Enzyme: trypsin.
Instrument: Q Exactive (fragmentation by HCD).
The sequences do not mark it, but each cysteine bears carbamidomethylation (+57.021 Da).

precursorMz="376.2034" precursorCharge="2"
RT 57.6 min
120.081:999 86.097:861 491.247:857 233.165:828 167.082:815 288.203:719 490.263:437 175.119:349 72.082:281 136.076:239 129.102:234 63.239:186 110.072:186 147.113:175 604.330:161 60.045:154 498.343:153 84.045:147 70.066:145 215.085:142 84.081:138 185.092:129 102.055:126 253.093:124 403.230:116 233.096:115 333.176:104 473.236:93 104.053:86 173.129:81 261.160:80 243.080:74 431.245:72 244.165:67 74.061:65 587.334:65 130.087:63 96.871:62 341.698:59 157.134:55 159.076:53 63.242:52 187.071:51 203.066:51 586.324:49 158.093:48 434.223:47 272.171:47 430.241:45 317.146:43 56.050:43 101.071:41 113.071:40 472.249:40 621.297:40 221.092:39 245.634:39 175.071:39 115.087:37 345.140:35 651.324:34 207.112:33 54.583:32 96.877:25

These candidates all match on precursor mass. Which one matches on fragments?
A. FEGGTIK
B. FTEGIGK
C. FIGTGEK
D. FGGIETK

C fits best. b and y ions matched: 2 for A, 2 for B, 6 for C and 2 for D.

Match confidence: 98%
Explained peaks: [(120.08, "immonium F"), (86.10, "immonium L/I"), (491.25, "y5"), (233.17, "a2"), (129.10, "y1-H2O"), (147.11, "y1"), (604.33, "y6"), (84.05, "immonium E-H2O"), (84.08, "immonium K-NH3"), (102.06, "immonium E"), (333.18, "y3"), (473.24, "y5-H2O"), (261.16, "b2"), (74.06, "immonium T"), (130.09, "y1-NH3"), (586.32, "y6-H2O"), (434.22, "y4"), (345.14, "GTGE internal")]